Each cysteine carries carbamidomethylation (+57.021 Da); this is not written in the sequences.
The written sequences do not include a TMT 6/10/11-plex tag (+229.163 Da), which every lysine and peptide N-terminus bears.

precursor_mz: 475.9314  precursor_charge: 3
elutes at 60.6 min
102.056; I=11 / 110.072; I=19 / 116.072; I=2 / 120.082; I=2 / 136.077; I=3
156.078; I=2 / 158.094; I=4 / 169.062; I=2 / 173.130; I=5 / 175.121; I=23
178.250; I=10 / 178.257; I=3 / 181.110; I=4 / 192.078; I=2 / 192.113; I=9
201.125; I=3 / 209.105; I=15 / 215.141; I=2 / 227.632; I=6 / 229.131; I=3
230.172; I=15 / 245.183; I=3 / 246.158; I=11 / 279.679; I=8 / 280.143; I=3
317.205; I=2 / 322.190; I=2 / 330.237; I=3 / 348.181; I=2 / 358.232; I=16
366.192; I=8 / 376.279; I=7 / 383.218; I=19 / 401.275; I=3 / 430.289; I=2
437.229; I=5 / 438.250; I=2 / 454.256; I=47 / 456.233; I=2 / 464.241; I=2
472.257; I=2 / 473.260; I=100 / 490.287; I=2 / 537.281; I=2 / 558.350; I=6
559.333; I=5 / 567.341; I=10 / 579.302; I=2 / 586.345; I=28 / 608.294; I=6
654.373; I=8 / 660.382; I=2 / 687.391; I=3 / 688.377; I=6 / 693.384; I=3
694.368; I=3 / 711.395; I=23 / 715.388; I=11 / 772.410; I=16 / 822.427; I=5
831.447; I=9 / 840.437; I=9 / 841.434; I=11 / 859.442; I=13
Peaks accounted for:
110.072 → immonium H
158.094 → y1-NH3
173.130 → int SI-CO
175.121 → y1
181.110 → int AH-CO
192.113 → y3²⁺
201.125 → int SI
209.105 → int AH
227.632 → y4²⁺
229.131 → y2-NH3
230.172 → cleaved tag
246.158 → y2
280.143 → int AHA
322.190 → int IAH
330.237 → a1
358.232 → b1
366.192 → y3-NH3
383.218 → y3
437.229 → y4-NH3
454.256 → y4
456.233 → b2-NH3
473.260 → b2
558.350 → a3
567.341 → y5
586.345 → b3
654.373 → y6
687.391 → a4
693.384 → y7-H2O
694.368 → y7-NH3
711.395 → y7
715.388 → b4
772.410 → b5
822.427 → y8-H2O
831.447 → a6
840.437 → y8
841.434 → b6-H2O
859.442 → b6
Likeliest peptide: QDIQ(deam)GSIAHAR
Probability correct: 0.99
Elemental formula: C57[13C]4H101N18[15N]O20 | Calculated monoisotopic mass: 1424.7575 Da | Bonds covered: 10 of 10 | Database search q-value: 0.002 | Residues whose order the peaks leave open: none

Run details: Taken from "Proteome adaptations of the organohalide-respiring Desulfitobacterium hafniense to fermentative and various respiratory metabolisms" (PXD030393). The material is from Desulfitobacterium hafniense DCB-2. The sample: strain: DCB-2; material: cells; extract: OFF-Gel peptide fraction; fraction: 05. The proteins had been digested by trypsin. Mass spectrometer: Orbitrap Fusion Lumos. Fragmentation method: HCD.